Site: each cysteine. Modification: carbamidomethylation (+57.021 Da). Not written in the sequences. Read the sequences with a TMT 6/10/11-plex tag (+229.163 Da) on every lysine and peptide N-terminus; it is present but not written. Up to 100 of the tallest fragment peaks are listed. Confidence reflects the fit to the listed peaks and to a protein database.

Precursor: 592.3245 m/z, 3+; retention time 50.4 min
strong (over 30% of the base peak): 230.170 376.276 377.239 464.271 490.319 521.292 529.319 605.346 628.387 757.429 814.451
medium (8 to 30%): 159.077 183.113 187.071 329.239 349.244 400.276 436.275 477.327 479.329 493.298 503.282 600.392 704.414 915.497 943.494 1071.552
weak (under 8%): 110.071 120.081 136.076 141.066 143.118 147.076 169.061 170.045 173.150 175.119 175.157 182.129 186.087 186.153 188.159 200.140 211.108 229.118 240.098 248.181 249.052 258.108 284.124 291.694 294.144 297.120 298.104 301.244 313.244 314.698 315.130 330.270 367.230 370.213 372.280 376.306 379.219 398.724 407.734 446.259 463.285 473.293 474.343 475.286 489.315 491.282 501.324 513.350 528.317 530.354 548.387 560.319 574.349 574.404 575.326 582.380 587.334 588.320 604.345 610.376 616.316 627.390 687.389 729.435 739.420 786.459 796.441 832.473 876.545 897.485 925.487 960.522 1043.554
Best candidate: VAEVEGEQVDNK - very high, 99%
Modified residues: only the fixed ones; Calculated monoisotopic mass: 1773.9514 Da; Precursor error: +0.1 ppm; Share of listed intensity explained: 61%; Bond coverage: 11 of 11; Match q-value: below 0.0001; Organism: Homo sapiens; Neutral mass: 1773.952 Da
Assigned peaks:
* 159.08 = int(EG-CO)
* 169.06 = int(EG-H2O)
* 187.07 = int(EG)
* 211.11 = int(EV-H2O)
* 229.12 = int(EV)
* 230.17 = whole tag
* 240.10 = int(EQ-H2O)
* 258.11 = int(EQ)
* 297.12 = int(GEQ-H2O)
* 301.24 = a1
* 315.13 = int(GEQ)
* 329.24 = b1
* 372.28 = a2
* 376.28 = y1
* 400.28 = b2
* 407.73 = y5-H2O²⁺
* 473.29 = y2-NH3
* 490.32 = y2
* 501.32 = a3
* 529.32 = b3
* 587.33 = y3-H2O
* 588.32 = y3-NH3
* 600.39 = a4
* 605.35 = y3
* 610.38 = b4-H2O
* 628.39 = b4
* 687.39 = y4-NH3
* 704.41 = y4
* 729.44 = a5
* 739.42 = b5-H2O
* 757.43 = b5
* 786.46 = a6
* 796.44 = b6-H2O
* 814.45 = b6
* 832.47 = y5
* 915.50 = a7
* 925.49 = b7-H2O
* 943.49 = b7
* 1043.55 = a8
* 1071.55 = b8

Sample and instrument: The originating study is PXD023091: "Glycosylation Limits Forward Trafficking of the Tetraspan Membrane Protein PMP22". Origin (species): Homo sapiens. Experimental condition: strain: HEK293; material: cell lysate; treatment: anti-myc co-immunoprecipitation (PMP22 bait); extract: anti-myc immunoprecipitate; method: TMT 6-plex, MudPIT LC-MS/MS. Proteins were proteolysed with trypsin. The data were collected using HCD fragmentation.